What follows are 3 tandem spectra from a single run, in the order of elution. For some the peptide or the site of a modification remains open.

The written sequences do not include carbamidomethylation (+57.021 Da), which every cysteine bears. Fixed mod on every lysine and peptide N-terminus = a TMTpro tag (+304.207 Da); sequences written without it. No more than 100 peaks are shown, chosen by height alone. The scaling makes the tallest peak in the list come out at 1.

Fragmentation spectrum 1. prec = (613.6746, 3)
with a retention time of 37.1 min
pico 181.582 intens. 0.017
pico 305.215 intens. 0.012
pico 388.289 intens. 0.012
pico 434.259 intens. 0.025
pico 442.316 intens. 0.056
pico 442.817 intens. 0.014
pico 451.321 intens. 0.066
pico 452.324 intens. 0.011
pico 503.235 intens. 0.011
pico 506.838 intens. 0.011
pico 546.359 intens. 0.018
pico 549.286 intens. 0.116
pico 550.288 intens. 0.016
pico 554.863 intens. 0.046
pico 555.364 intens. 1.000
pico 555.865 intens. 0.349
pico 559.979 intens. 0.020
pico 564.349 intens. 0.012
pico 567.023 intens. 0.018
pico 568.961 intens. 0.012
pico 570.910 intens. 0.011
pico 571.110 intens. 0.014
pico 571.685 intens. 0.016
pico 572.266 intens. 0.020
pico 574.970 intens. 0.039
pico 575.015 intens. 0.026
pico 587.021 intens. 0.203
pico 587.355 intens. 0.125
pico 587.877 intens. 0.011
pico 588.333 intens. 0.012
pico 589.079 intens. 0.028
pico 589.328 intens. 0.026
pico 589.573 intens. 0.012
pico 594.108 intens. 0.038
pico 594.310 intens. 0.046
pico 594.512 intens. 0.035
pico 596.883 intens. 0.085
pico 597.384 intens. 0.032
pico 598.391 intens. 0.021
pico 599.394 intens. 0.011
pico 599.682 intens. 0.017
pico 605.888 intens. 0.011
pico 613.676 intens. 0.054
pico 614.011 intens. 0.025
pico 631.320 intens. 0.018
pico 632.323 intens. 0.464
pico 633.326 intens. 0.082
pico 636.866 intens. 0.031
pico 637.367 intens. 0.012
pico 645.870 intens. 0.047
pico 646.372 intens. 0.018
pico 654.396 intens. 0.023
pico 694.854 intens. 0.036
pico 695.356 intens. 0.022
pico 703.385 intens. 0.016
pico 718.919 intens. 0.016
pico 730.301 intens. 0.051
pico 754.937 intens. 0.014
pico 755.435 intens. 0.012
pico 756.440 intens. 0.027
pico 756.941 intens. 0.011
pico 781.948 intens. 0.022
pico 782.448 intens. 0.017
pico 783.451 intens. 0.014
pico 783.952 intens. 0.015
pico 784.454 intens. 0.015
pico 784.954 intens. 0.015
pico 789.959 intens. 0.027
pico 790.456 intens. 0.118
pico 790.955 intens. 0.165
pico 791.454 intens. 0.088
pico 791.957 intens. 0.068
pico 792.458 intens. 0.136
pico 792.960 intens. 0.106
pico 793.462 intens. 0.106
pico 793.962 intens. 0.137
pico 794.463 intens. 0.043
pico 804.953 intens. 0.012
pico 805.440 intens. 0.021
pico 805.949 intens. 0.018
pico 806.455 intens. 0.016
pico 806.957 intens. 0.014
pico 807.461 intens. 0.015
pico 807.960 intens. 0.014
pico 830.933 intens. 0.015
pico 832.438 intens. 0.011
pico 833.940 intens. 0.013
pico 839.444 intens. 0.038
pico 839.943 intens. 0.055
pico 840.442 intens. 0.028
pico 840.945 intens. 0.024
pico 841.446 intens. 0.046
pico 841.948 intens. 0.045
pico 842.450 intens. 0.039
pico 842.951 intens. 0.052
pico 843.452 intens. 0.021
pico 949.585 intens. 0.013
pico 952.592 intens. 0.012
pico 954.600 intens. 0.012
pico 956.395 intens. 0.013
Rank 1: EDT[+79.9663]PEKK [99%]
Neutral mass: 1838.002 Da
Assigned peaks: 555.36 y4++ | 632.32 b3-H3PO4 | 555.87 y4++ isotope | 549.29 b2 | 596.88 y5-H3PO4++ | 633.33 b3-H3PO4 isotope | 451.32 y1 | 442.32 y2++ | 613.68 precursor+++ | 730.30 b3 | 645.87 y5++ | 694.85 b6++ | 597.38 y5-H3PO4++ isotope | 636.87 y5-H2O++ | 434.26 b1 | 614.01 precursor+++ isotope | 654.40 y6-H3PO4++ | 695.36 b6++ isotope | 546.36 y4-H2O++ | 646.37 y5++ isotope | 703.39 y6++ | 550.29 b2 isotope | 442.82 y2++ isotope | 956.40 b5 | 637.37 y5-H2O++ isotope | 305.22 cleaved tag | 506.84 y3++ | 452.32 y1 isotope

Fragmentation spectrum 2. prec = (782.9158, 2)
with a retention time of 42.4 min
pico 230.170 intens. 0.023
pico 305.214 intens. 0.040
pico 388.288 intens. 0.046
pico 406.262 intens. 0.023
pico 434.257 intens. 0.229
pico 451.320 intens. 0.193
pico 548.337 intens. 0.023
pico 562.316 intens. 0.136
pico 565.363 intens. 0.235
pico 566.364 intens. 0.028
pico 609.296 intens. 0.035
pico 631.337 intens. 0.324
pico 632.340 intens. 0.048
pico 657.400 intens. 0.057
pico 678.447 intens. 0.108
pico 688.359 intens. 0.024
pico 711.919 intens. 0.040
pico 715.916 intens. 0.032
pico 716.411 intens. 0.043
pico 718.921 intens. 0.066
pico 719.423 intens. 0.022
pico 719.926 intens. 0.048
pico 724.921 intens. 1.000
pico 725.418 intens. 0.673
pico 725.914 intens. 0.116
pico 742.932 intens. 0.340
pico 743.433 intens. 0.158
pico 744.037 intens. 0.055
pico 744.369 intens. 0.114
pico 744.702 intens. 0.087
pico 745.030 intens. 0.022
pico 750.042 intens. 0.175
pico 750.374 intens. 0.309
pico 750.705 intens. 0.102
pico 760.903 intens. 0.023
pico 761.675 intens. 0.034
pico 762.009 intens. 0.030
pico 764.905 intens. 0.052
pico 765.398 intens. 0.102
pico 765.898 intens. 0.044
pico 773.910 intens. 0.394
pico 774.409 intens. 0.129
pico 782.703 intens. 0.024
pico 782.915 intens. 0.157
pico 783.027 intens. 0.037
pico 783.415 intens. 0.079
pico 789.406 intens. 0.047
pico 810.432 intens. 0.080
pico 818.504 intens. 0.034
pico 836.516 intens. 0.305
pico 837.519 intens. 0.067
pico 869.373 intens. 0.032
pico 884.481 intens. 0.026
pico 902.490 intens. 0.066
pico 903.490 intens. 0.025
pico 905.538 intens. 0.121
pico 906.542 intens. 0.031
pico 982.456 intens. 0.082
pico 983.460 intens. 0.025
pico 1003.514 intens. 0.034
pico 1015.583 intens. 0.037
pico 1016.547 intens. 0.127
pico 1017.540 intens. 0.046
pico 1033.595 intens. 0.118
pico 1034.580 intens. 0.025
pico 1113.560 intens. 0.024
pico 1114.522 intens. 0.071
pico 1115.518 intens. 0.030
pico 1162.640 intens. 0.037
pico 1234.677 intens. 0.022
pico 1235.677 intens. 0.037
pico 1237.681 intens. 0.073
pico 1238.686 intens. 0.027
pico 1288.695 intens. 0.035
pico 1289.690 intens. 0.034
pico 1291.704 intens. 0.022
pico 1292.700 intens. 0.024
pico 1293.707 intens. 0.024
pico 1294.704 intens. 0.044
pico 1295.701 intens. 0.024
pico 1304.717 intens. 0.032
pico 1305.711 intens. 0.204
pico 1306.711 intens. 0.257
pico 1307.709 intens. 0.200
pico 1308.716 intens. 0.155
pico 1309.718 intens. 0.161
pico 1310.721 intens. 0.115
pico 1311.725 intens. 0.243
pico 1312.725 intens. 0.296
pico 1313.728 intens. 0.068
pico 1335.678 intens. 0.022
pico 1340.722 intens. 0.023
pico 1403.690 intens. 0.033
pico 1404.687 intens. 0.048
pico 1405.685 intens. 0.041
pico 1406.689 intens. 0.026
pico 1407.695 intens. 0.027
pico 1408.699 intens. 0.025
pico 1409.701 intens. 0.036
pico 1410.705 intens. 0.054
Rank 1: EQS[+79.9663]GTINK [99%]
Neutral mass: 1563.817 Da
Assigned peaks: 773.91 precursor-H2O++ | 631.34 b3-H3PO4 | 836.52 y5 | 565.36 y2 | 434.26 b1 | 451.32 y1 | 782.92 precursor++ | 562.32 b2 | 774.41 precursor-H2O++ isotope | 905.54 y6-H3PO4 | 1033.60 y7-H3PO4 | 678.45 y3 | 982.46 b6-H2O | 783.42 precursor++ isotope | 837.52 y5 isotope | 902.49 b6-H3PO4 | 632.34 b3-H3PO4 isotope | 789.41 b5-H3PO4 | 305.21 cleaved tag | 818.50 y5-H2O | 1003.51 y6 | 869.37 b5-H2O | 906.54 y6-H3PO4 isotope | 566.36 y2 isotope | 903.49 b6-H3PO4 isotope | 983.46 b6-H2O isotope | 688.36 b4-H3PO4 | 1113.56 y7-H2O | 406.26 a1 | 548.34 y2-NH3

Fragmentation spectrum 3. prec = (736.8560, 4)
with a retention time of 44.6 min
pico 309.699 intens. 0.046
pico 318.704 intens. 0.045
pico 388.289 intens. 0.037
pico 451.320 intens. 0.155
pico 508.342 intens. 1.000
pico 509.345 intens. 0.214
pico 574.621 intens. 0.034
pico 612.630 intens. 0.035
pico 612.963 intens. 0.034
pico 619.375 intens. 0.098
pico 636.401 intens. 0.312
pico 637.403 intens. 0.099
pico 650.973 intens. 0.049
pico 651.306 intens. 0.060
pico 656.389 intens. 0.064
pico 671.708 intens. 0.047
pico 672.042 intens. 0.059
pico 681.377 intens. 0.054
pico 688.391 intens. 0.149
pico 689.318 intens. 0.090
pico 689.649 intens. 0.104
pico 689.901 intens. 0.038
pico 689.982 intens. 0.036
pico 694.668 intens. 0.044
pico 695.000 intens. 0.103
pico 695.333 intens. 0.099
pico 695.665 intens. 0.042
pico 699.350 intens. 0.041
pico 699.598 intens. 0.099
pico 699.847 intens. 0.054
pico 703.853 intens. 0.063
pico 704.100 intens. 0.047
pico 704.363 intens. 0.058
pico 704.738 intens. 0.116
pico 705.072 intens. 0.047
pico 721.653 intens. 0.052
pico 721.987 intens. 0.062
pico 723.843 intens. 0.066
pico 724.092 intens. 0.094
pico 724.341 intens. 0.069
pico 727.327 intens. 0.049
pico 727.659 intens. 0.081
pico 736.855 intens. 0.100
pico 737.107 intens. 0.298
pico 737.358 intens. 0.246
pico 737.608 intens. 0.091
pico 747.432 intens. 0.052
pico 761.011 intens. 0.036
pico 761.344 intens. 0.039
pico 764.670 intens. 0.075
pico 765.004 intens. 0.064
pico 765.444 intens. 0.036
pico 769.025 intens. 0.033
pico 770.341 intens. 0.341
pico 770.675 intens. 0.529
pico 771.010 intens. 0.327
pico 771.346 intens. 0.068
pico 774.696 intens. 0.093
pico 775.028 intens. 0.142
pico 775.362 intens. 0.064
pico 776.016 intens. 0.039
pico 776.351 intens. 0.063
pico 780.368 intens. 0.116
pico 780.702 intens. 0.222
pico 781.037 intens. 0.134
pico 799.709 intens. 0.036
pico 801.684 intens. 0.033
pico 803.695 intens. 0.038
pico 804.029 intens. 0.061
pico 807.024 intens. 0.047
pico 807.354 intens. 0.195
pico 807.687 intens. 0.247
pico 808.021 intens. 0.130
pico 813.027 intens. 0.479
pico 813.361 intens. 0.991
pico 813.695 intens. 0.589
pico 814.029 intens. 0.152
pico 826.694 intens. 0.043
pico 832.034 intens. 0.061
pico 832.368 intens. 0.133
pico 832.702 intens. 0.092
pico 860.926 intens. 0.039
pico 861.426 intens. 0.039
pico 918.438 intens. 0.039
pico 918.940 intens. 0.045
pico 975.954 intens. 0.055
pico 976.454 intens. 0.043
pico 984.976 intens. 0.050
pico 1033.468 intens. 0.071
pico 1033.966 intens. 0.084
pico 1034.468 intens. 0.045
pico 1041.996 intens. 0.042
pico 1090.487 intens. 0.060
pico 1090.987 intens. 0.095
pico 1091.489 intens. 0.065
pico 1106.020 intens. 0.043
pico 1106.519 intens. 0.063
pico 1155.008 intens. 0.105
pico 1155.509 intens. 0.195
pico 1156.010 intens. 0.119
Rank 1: KRVSS[+79.9663]DDEDDDDNEQGK [60%]; alternatively KRVS[+79.9663]SDDEDDDDNEQGK [35%]
The fragments leave the site open.
Neutral mass: 2943.395 Da
Assigned peaks for the leading candidate: 508.34 y2 | 813.36 b15+++ isotope | 813.70 b15+++ 2nd isotope | 770.68 b14+++ isotope | 813.03 b15+++ | 770.34 b14+++ | 771.01 b14+++ 2nd isotope | 636.40 y3 | 737.11 precursor++++ isotope | 737.36 precursor++++ 2nd isotope | 509.35 y2 isotope | 1155.51 b14++ isotope | 451.32 y1 | 814.03 b15+++ 3rd isotope | 832.37 b16+++ isotope | 1156.01 b14++ 2nd isotope | 1155.01 b14++ | 689.65 b12+++ isotope | 736.86 precursor++++ | 637.40 y3 isotope | 619.38 y3-NH3 | 1090.99 b13++ isotope | 832.70 b16+++ 2nd isotope | 737.61 precursor++++ 3rd isotope | 689.32 b12+++ | 1033.97 b12++ isotope | 727.66 b13+++ isotope | 1033.47 b12++ | 771.35 b14+++ 3rd isotope | 1091.49 b13++ 2nd isotope | 1106.52 b14-H3PO4++ isotope | 832.03 b16+++ | 1090.49 b13++ | 651.31 b11+++ isotope | 975.95 b11++ | 681.38 b6++ | 747.43 y4-H2O | 727.33 b13+++ | 650.97 b11+++ | 1034.47 b12++ 2nd isotope | 918.94 b10++ isotope | 318.70 y3++ | 1106.02 b14-H3PO4++ | 976.45 b11++ isotope | 860.93 b9++ | 918.44 b10++ | 861.43 b9++ isotope | 689.90 b7-H3PO4++ | 765.44 y4 | 689.98 b12+++ 2nd isotope | 612.63 b10+++ | 612.96 b10+++ isotope

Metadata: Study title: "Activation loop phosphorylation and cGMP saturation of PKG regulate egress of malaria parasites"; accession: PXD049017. Origin (species): Plasmodium falciparum 3D7. The sample: strain: 3D7; material: schizonts; treatment: compound 2 for 2 h then washout for 15 min; extract: phosphopeptides (SMOAC TiO2 and Fe-NTA), high pH reversed-phase fraction; tmt mix: PKG-GFP control, pkg T695A and pkg T695E lines (rapamycin treated), 3 biological x 2 technical replicates; fraction: 4. Peptides were produced with trypsin as the protease. Which instrument and fragmentation? Orbitrap Eclipse and CID.